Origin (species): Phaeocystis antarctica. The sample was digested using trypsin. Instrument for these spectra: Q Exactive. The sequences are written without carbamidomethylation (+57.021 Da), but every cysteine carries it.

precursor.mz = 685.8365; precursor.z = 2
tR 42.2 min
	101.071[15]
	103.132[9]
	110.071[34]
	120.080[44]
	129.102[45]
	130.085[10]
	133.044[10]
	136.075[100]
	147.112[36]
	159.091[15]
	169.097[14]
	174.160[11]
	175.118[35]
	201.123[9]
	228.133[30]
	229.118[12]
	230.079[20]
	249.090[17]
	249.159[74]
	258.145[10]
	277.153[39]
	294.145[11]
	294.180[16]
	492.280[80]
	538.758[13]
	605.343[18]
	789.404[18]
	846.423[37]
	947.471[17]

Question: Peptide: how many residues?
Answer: The peptide has 12 residues.

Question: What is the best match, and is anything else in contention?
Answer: IYM(+15.99)TGPAEPTFK (prob. 0.99)

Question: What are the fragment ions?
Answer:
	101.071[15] ?
	103.132[9] ?
	110.071[34] ?
	120.080[44] imm. F
	129.102[45] y1-H2O
	130.085[10] y1-NH3
	133.044[10] ?
	136.075[100] imm. Y
	147.112[36] y1
	159.091[15] ?
	169.097[14] internal PA
	174.160[11] ?
	175.118[35] ?
	201.123[9] ?
	228.133[30] ?
	229.118[12] ?
	230.079[20] ?
	249.090[17] internal M(+15.99)T
	249.159[74] a2
	258.145[10] ?
	277.153[39] b2
	294.145[11] ?
	294.180[16] y2
	492.280[80] y4
	538.758[13] y10-H2O 2+
	605.343[18] ?
	789.404[18] y7
	846.423[37] y8
	947.471[17] y9

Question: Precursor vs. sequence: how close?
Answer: The computed m/z is 685.8367; the error is therefore -0.2 ppm.

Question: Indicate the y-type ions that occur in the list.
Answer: y1, y2, y4, y7, y8 and y9.

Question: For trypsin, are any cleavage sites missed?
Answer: No, none.

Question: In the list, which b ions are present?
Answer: b2.